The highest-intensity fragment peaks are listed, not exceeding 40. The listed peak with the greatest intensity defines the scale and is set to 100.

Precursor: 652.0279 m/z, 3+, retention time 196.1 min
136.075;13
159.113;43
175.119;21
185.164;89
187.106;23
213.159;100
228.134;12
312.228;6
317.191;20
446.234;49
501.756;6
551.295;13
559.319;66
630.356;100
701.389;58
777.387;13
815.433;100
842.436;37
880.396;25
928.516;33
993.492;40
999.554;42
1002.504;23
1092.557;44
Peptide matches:
  SVAQQTNLLALNAAIEAAR (highly likely, 90%)
  GISQQTNLLALNAAIEAAR (less likely, 5%)
Another sequence also explains some of the peaks.
Modifications: none; Mass error: -1.3 ppm; Intensity explained: 62%; Backbone bonds with an ion: 11 of 18; Precursor neutral mass: 1953.062 Da; Residues the ladder does not order: S1-V2, A3-L8
Annotated peaks (first sequence):
m/z 159.113: a2
m/z 175.119: y1
m/z 187.106: b2
m/z 228.134: int. NL
m/z 317.191: y3
m/z 446.234: y4
m/z 559.319: y5
m/z 630.356: y6
m/z 701.389: y7
m/z 815.433: y8
m/z 842.436: b8
m/z 928.516: y9
m/z 999.554: y10

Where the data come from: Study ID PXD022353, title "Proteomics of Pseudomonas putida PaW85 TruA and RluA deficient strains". Derived from Pseudomonas putida KT2440. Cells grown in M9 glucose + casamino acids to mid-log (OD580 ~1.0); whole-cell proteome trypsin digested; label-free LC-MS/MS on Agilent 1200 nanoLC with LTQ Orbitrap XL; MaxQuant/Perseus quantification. Sample conditions: strain: PaW85 (KT2440 isogenic); material: whole cells; genotype: rluA deletion; medium: M9 glucose + casamino acids; time: mid-log phase. The sample was digested using trypsin. The spectra were recorded on LTQ Orbitrap XL.